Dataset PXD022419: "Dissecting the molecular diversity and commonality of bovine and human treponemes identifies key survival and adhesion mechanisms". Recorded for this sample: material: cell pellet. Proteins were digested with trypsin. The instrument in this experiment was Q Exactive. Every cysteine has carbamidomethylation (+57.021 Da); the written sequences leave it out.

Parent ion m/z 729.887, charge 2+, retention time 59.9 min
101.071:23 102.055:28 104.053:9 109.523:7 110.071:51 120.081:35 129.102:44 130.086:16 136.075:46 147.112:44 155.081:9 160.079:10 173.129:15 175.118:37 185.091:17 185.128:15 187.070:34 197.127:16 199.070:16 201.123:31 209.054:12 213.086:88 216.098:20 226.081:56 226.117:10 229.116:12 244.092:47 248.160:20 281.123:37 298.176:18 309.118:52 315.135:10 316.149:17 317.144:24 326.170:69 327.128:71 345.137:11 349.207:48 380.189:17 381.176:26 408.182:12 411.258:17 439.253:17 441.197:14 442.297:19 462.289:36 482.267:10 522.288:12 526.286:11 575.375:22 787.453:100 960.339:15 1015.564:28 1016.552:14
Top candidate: ENTVDLPDIITTK (confidence 99%)
Mods: none | Molecular formula: C63H107N15O24 | Calculated monoisotopic mass: 1457.7613 Da | Explained intensity: 49% | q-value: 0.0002 | Protein match: D-isomer specific 2-hydroxyacid dehydrogenase NAD-binding domain-containing protein (HMPREF9195_01354, A0AA87NUD9) | Residues: 51-63 | Precursor neutral mass: 1457.759 Da | Residues the ladder does not order: E1-N2, D5-L6, P7-D8
What each peak is: y(1) at 147.11 | y(2) at 248.16 | y(3) at 349.21 | y(4) at 462.29 | y(5) at 575.38 | y(7) at 787.45 | y(9) at 1015.56 | b(2) at 244.09 | b(3) at 345.14 | y(1)-H2O at 129.10 | y(1)-NH3 at 130.09 | b(2)-H2O at 226.08 | b(3)-H2O at 327.13 | a(1) at 102.06 | a(2) at 216.10 | a(3) at 317.14 | internal TVD at 316.15 | internal DLP at 326.17 | internal LPDI at 439.25 | internal DLPD at 441.20